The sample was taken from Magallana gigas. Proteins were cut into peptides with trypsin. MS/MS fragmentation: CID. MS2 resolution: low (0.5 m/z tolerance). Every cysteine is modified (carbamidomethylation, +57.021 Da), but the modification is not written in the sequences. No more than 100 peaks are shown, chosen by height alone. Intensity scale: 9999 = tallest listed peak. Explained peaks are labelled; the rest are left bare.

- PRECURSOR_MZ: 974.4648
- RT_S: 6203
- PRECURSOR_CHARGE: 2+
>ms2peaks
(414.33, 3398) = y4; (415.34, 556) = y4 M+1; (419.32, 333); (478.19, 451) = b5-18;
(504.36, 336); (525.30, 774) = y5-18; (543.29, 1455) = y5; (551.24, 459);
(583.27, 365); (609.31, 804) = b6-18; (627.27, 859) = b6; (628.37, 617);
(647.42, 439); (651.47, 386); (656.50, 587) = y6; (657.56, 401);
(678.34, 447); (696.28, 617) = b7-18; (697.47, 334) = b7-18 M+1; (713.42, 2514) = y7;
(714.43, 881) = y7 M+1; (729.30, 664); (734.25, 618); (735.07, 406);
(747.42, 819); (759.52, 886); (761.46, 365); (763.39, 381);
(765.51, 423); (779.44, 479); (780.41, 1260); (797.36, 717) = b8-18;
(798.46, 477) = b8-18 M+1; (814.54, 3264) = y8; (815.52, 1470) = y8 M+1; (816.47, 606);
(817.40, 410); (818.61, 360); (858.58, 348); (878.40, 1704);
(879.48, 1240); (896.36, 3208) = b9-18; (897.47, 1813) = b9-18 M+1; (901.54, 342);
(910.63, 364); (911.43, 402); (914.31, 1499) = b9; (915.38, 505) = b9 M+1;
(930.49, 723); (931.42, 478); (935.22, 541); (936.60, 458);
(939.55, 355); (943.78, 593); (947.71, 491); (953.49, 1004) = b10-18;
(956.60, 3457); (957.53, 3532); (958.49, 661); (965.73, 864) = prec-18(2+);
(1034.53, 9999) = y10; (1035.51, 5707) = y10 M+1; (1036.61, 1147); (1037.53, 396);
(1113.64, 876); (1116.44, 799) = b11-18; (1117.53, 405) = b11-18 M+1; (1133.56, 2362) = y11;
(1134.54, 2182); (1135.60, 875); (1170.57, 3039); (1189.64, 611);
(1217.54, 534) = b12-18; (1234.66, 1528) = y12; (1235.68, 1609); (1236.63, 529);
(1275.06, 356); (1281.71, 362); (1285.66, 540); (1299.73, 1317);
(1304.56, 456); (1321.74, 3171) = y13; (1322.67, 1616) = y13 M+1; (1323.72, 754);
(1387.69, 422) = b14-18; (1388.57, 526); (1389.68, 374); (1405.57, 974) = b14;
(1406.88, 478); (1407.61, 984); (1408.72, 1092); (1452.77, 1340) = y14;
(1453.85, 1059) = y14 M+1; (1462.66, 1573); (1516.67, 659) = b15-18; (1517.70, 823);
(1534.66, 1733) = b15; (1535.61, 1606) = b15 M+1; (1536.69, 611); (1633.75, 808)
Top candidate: SGMGYMSTVGYTGIEPGIK
Reliability: 99%
Formula: C85H134N20O28S2
Monoisotopic mass: 1946.9118 Da
Explained intensity: 56%
Backbone bonds with an ion: 10 of 18
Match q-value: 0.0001
Precursor neutral mass: 1946.915 Da
Order taken from the database: S1-Y5, G10-Y11, P16-K19